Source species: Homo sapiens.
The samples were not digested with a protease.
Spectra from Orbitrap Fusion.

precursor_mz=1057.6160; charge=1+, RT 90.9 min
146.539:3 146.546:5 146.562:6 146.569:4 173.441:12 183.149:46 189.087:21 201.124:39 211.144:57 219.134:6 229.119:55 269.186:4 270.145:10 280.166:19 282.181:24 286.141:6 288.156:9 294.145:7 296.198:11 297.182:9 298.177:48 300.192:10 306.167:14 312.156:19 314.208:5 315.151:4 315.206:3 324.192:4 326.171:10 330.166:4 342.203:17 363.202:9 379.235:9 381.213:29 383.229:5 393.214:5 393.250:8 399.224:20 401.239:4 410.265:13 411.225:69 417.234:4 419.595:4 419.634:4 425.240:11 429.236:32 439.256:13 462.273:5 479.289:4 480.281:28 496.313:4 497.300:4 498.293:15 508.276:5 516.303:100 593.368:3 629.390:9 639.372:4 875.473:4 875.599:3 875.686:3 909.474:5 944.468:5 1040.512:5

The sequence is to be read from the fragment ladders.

A precursor at m/z 1057.6160 with charge 1+ means a neutral mass of 1056.609 Da.

In the y series, reading runs from the C-terminus and begins at water plus a proton (19.018):
y2 219.134: +200.116 = perhaps L/I + S, or T + V (order unknown)
y3 306.167: +87.033 = S
y5 516.303: +210.136 = perhaps L/I + P (order unknown)
y6 629.390: +113.087 = L/I
Interval from the last y ion to the full peptide (MH+): 428.23 = a gap (residues unknown)

The b series goes from the N-terminus, and its starting value is a proton (1.007):
b2 229.119: +228.112 = perhaps D + L/I, or E + V, or M + P (order unknown)
b3 342.203: +113.084 = L/I
b4 429.236: +87.033 = S
b6 639.372: +210.136 = perhaps L/I + P (order unknown)

The complement of y 516.303 lies 97.05 from b 639.372: P
The complement of y 306.167 lies 113.08 from b 639.372: L/I

That gives (228.112 Da)LSLPLS(200.116 Da); these steps do not settle the rest. Any L could be I.

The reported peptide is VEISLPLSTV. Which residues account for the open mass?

VE accounts for the 228.112 gap (calc. 228.111).
TV accounts for the 200.116 gap (calc. 200.116).
Peptide mass: 1056.607 Da (calculated).

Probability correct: 0.99
Fragment assignments:
a2	201.124
y2	219.134
b2	229.119
int(SLP-H2O)	280.166
y3-H2O	288.156
int(SLP)	298.177
y3	306.167
int(EIS-H2O)	312.156
a3	314.208
int(EIS)	330.166
b3	342.203
int(PLST)	399.224
y4-H2O	401.239
b4	429.236
y5-H2O	498.293
y5	516.303
y6	629.390
b6	639.372